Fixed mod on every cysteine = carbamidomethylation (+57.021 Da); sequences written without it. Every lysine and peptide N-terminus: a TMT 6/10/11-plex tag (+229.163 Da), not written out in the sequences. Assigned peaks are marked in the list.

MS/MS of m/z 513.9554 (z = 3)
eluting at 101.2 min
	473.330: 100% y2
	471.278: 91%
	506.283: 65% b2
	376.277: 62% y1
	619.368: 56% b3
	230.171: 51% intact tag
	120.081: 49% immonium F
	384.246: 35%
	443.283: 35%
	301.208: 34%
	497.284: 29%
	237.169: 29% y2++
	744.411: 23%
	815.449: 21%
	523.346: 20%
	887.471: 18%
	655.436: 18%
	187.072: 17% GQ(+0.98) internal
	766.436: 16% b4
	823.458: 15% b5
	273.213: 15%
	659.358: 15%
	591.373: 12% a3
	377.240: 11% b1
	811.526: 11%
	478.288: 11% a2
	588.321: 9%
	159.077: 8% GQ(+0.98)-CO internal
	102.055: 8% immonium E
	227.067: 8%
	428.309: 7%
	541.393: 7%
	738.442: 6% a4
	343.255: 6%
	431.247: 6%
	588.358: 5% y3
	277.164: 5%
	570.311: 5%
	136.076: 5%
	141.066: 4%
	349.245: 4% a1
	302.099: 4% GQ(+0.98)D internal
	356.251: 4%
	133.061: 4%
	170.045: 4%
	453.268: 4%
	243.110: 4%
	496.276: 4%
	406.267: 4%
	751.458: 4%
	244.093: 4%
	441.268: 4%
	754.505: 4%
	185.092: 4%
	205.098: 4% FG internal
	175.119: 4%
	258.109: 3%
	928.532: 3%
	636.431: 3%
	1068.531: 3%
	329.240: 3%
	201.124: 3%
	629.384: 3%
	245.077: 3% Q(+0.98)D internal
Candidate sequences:
1) FELFGQ(+0.98)DPK	98%
Mods: deamidation on Q6
Chemical formula: C67[13C]8H112N12[15N]2O20
Calculated monoisotopic mass: 1538.8386 Da
Cleavages seen: 8 of 8
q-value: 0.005

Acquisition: Organism of origin: Desulfitobacterium hafniense DCB-2. Recorded for this sample: strain: DCB-2; material: cells; extract: OFF-Gel peptide fraction; fraction: 01. Protease for the digest: trypsin. Peptides were fragmented with HCD and the spectra were recorded on Orbitrap Fusion Lumos.